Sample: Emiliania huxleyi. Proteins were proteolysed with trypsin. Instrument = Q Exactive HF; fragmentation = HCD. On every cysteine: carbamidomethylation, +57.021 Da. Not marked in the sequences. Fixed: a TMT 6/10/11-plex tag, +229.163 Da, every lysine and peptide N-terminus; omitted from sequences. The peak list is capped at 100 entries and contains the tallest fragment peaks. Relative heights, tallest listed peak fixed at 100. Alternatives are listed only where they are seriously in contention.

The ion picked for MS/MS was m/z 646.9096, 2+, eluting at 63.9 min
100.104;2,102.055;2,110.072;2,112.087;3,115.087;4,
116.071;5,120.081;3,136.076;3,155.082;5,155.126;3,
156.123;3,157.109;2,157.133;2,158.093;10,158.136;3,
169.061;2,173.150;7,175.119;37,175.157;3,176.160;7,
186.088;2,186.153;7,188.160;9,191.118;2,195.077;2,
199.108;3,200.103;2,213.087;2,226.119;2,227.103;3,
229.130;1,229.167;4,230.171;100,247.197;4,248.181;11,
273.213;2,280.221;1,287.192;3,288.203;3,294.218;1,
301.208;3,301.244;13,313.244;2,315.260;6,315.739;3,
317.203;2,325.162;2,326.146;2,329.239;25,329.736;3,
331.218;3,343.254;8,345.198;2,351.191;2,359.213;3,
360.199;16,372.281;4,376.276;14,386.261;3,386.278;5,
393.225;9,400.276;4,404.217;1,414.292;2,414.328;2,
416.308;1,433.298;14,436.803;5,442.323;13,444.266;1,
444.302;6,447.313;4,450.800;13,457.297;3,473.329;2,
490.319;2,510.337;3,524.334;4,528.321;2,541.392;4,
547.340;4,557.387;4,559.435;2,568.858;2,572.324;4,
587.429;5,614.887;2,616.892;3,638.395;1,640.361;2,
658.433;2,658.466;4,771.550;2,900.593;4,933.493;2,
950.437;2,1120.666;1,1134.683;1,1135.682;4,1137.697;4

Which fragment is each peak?
tag ion 230.171 | y1 175.119 | b4 2+ 450.800 | y1-NH3 158.093 | y3 393.225 | b1 587.429 | b4 900.593 | b5 2+ 524.334 | b2 658.466 | immonium R-NH3 112.087 | immonium F 120.081 | immonium E 102.055 | y1-H2O 157.109 | a1 559.435 | b3 771.550 | y2-NH3 229.130 | parent-NH3 2+ 638.395

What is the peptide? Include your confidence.
KALEFAR
Match confidence: 90%